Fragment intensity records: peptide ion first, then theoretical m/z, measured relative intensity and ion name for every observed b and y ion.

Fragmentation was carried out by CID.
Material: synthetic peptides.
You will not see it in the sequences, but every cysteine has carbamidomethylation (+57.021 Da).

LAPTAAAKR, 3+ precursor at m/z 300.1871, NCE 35
{185.128, 15} [b2]|{357.716, 100} [y7++]|{393.235, 3} [y8++]

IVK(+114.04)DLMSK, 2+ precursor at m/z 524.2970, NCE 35
{213.160, 17} [b2]|{234.145, 11} [y2]|{297.152, 2} [y5++]|{342.208, 2} [b5++]
{365.185, 12} [y3]|{407.728, 2} [b6++]|{418.221, 31} [y6++]|{451.244, 5} [b7++]
{455.298, 18} [b3]|{467.755, 53} [y7++]|{478.269, 20} [y4]|{570.325, 11} [b4]
{593.296, 33} [y5]|{683.409, 9} [b5]|{814.449, 19} [b6]|{835.434, 100} [y6]
{901.481, 12} [b7]|{934.503, 9} [y7]

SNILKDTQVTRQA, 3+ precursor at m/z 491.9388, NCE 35
{202.082, 25} [b2]|{218.114, 2} [y2]|{238.135, 2} [y4++]|{287.669, 8} [y5++]
{315.166, 14} [b3]|{351.698, 6} [y6++]|{374.215, 8} [y3]|{386.714, 4} [b7++]
{402.222, 5} [y7++]|{428.250, 8} [b4]|{450.743, 19} [b8++]|{459.736, 10} [y8++]
{475.262, 51} [y4]|{500.277, 3} [b9++]|{523.783, 18} [y9++]|{550.801, 3} [b10++]
{556.345, 3} [b5]|{574.331, 36} [y5]|{580.325, 69} [y10++]|{628.852, 17} [b11++]
{636.867, 100} [y11++]|{671.372, 3} [b6]|{692.881, 16} [b12++]|{693.889, 7} [y12++]
{702.389, 3} [y6]|{772.420, 8} [b7]|{900.479, 7} [b8]

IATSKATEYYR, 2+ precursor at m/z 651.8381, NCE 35
{286.176, 4} [b3]|{337.198, 2} [b7++]|{338.182, 4} [y2]|{373.208, 2} [b4]
{465.738, 9} [y7++]|{483.251, 3} [b9++]|{501.303, 27} [b5]|{509.254, 10} [y8++]
{559.777, 45} [y9++]|{564.782, 2} [b10++]|{572.340, 10} [b6]|{595.296, 19} [y10++]
{630.288, 15} [y4]|{673.388, 2} [b7]|{731.336, 37} [y5]|{802.430, 100} [b8]
{930.468, 20} [y7]|{965.494, 2} [b9]|{1017.500, 14} [y8]|{1118.548, 12} [y9]
{1128.557, 3} [b10]|{1189.585, 1} [y10]